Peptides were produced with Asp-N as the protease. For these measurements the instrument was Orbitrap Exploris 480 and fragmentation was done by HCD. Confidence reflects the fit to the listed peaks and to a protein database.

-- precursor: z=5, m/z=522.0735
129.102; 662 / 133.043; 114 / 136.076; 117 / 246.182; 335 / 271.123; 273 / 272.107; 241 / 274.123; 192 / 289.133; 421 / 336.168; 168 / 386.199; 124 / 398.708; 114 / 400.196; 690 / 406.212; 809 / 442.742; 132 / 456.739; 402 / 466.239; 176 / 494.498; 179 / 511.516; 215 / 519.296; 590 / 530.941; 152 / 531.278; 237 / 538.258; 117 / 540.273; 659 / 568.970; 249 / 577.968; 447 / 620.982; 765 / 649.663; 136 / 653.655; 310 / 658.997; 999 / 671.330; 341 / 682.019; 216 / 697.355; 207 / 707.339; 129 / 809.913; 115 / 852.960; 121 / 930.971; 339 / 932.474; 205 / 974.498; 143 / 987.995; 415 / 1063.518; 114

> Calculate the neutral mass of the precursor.
Result 2605.331 Da; calc: (m/z − 1.00728) × 5.

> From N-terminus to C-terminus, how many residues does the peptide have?
Residue count: 21.

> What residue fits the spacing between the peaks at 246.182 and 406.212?
Observed 160.030, residue mass 160.031, matched to cysteine (C) with carbamidomethylation.

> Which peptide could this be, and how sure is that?
DRVYHQLMGHRPQLENLLC(+57.02)KV [very strong]

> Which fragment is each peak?
y2 at 246.182; y3 at 406.212; y4 at 519.296; b5 at 671.330; b5^2 at 336.168; b6^2 at 400.196; b7^2 at 456.739; b11^2 at 697.355; b13^2 at 809.913; b13^3 at 540.273; b14^3 at 577.968; b15^2 at 930.971; b15^3 at 620.982; b16^2 at 987.995; b16^3 at 658.997; internal LC(+57.02) at 274.123; internal C(+57.02)K at 289.133; Imm-C(cam) at 133.043; Imm-Y at 136.076

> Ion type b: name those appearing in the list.
b5, b6, b7, b11, b13, b14, b15 and b16.

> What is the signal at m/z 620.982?
Peak m/z 620.982 -> b15^3: the first 15 residues (DRVYHQLMGHRPQLE), charge 3+.